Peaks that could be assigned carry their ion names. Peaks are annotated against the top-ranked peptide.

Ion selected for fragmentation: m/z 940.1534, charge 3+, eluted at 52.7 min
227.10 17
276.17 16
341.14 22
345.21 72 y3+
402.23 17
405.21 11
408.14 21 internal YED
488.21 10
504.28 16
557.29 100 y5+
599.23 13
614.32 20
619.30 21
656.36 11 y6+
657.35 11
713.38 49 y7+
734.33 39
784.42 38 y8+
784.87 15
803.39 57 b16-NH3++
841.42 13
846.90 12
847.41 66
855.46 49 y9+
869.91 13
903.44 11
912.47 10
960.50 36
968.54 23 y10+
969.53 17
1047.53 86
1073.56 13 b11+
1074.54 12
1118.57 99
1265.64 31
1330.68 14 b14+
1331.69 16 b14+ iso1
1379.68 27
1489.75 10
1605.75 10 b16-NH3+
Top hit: GLPQGH(cam)GLNAATGVYEDLLAAGVPDPTK [0.25]
Observed mass: 2817.438 Da

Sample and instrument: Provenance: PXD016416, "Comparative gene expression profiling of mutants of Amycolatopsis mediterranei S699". The sample was sourced from Amycolatopsis mediterranei S699. Conditions of this sample: material: cells. Protein cleavage by trypsin. Measurements were performed with Q Exactive as the instrument.